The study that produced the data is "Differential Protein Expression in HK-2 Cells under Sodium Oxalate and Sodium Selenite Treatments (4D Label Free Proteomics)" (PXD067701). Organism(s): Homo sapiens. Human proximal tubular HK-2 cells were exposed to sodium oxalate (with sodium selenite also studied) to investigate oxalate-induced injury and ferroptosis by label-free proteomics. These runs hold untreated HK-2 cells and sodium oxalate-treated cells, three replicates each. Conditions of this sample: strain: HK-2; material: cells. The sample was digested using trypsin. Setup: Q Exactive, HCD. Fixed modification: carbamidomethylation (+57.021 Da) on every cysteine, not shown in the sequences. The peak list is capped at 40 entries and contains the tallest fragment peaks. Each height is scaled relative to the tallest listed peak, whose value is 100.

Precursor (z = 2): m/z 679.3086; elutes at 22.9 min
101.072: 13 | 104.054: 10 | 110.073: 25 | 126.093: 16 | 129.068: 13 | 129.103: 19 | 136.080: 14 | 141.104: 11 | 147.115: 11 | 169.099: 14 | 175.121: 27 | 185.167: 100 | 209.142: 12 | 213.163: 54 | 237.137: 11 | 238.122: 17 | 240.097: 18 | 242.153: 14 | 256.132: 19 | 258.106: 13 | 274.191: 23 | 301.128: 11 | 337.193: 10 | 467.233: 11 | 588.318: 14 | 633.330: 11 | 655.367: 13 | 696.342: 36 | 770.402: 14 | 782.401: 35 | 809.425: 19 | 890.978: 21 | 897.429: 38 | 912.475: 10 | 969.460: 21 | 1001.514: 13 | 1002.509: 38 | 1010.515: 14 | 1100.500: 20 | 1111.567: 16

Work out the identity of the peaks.
y5: 696.34
y1: 175.12
y7: 969.46
y8: 1100.50
y6: 809.43
b2-H2O: 240.10
imm. Y: 136.08
imm. Q: 101.07
y3: 467.23
imm. M: 104.05

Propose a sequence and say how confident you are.
EQMCITQYER (almost certain, 99%)

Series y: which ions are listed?
y1, y3, y5, y6, y7 and y8.